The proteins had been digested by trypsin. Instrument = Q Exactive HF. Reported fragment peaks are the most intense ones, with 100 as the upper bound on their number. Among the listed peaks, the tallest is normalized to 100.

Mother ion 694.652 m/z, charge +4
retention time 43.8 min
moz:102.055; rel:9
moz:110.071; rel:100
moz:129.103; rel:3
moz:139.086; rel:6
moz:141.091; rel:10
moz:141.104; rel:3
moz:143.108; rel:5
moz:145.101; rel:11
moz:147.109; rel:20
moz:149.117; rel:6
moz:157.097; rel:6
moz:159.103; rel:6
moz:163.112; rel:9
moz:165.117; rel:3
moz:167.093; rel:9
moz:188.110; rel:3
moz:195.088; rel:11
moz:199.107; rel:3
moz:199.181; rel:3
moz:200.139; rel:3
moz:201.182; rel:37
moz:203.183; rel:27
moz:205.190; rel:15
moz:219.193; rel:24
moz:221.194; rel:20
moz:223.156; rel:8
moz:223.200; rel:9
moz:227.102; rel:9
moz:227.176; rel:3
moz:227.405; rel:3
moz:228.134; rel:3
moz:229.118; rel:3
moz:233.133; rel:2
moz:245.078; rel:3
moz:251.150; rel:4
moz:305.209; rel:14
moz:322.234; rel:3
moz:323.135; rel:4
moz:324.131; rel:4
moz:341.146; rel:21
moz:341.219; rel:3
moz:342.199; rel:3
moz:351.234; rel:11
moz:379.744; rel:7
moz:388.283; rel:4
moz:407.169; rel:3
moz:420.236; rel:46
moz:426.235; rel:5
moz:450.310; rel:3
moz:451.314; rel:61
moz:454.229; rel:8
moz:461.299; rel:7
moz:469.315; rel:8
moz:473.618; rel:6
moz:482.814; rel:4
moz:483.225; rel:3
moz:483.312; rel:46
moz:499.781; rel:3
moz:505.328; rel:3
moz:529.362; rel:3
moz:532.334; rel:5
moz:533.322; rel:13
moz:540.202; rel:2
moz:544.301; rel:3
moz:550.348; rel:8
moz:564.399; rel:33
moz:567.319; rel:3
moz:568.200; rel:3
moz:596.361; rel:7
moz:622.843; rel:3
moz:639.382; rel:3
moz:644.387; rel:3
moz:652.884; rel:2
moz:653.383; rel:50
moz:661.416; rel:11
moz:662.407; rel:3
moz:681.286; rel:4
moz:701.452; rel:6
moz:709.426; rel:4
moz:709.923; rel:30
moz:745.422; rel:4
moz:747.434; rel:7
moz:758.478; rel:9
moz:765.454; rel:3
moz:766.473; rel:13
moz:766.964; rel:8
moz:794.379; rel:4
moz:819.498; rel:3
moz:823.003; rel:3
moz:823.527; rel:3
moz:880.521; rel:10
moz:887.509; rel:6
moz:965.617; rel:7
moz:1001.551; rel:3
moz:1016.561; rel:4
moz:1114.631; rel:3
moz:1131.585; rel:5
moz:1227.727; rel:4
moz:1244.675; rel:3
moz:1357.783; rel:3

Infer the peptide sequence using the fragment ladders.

Precursor record: m/z 694.652 | charge 4+ | neutral mass 2774.579 Da.

The y series is read from the C-terminus and starts from water plus a proton (19.018):
y1 451.314: +432.296 = K(+304.21)
y2 564.399: +113.085 = L/I
y3 701.452: +137.053 = H
y4 758.478: +57.026 = G
y5 887.509: +129.031 = E
y6 1016.561: +129.052 = E
y7 1131.585: +115.024 = D
y8 1244.675: +113.090 = L/I
From the last y ion to the whole peptide (MH+): 1530.91 = an open gap

In the b series, reading runs from the N-terminus and begins at a proton (1.007):
b1 420.236: +419.229 = D with the terminal +304.21
b2 533.322: +113.086 = L/I
b3 965.617: +432.295 = K(+304.21)

Given the precursor mass, the b ion at 965.617 and the y ion at 1244.675 break bonds that are 566.30 apart: an open gap

So far the sequence reads [iTRAQ8plex]-DLK[iTRAQ8plex][566.30]LDEEGHLK[iTRAQ8plex], with masses in place of the unread parts. Any L could be I.

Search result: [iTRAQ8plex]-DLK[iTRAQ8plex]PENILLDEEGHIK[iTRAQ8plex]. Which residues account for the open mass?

PENIL weighs 566.306, for the gap of 566.30.
Whole peptide: calculated 2774.595 Da, measured 2774.579.

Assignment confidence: secure, 99%
Explained peaks: {"102.055": "imm. E", "110.071": "imm. H", "167.093": "int GH-CO", "195.088": "int GH", "199.107": "int PE-CO", "199.181": "int IL-CO", "200.139": "int NI-CO", "223.156": "int HI-CO", "227.102": "int PE", "227.176": "int IL", "228.134": "int NI", "229.118": "int LD", "245.078": "int DE", "251.150": "int HI", "305.209": "intact tag", "323.135": "int PEN-H2O", "324.131": "int EGH", "341.146": "int PEN", "341.219": "int NIL", "342.199": "int LLD", "351.234": "y3^2", "379.744": "y4^2", "420.236": "b1", "451.314": "y1", "454.229": "int PENI", "483.312": "b3^2", "499.781": "y6-H2O^2", "505.328": "a2", "533.322": "b2", "564.399": "y2", "596.361": "b5^2", "622.843": "y8^2", "644.387": "b6-H2O^2", "653.383": "b6^2", "701.452": "y3", "709.923": "b7^2", "758.478": "y4", "766.473": "b8^2", "823.003": "b9^2", "880.521": "b10^2", "887.509": "y5", "965.617": "b3", "1016.561": "y6", "1131.585": "y7", "1244.675": "y8"}